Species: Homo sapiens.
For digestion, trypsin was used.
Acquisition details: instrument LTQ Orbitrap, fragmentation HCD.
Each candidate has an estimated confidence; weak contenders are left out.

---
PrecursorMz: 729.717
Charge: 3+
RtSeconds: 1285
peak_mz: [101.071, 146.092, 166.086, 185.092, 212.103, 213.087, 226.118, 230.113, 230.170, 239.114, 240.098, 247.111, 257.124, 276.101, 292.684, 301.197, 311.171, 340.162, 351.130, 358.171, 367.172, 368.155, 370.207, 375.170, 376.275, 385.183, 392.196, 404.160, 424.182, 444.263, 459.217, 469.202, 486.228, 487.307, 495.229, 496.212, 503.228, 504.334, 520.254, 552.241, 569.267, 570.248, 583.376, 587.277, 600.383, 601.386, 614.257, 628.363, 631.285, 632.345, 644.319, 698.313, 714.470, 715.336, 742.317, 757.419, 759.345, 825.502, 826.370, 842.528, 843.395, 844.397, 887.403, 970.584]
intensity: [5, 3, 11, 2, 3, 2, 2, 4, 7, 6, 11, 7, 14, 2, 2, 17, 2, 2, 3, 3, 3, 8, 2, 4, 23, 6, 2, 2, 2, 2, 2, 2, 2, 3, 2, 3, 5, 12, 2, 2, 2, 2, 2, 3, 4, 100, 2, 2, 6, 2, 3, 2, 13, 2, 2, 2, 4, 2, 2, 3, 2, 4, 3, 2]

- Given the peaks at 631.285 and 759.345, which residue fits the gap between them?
  For a gap of 128.060, the match is glutamine (Q), with residue mass 128.059.

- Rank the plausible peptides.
  VM[Oxidation]QQQQQTTQQQLPQK[TMT6plex]
How sure: 0.99
Not ruled out: none close

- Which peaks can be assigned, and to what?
  376.275 = y1 +K[TMT6plex], 504.334 = y2 +Q, 601.386 = y3 +P, 301.197 = y3^2, 714.470 = y4 +L, 842.528 = y5 +Q, 970.584 = y6 +Q, 247.111 = b2 +VM[Oxidation], 375.170 = b3 +Q, 503.228 = b4 +Q, 631.285 = b5 +Q, 759.345 = b6 +Q, 887.403 = b7 +Q, 487.307 = y2-17, 583.376 = y3-18, 292.684 = y3-17^2, 825.502 = y5-17, 311.171 = b3-64, 614.257 = b5-17, 742.317 = b6-17, 212.103 = int QT-18, 226.118 = int PQ, 230.113 = int QT, 257.124 = int QQ, 276.101 = int M[Oxidation]Q, 340.162 = int QQT-18, 358.171 = int QQT, 370.207 = int QQL, 385.183 = int QQQ, 404.160 = int M[Oxidation]QQ, 459.217 = int QQTT, 486.228 = int QQQT, 101.071 = imm. Q, 230.170 = cleaved tag

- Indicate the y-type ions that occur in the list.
  y1, y2, y3, y4, y5 and y6.

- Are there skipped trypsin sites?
  No missed cleavages.

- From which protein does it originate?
  Splicing factor 3A subunit 1 (SF3A1, Q15459), residues 116 to 131.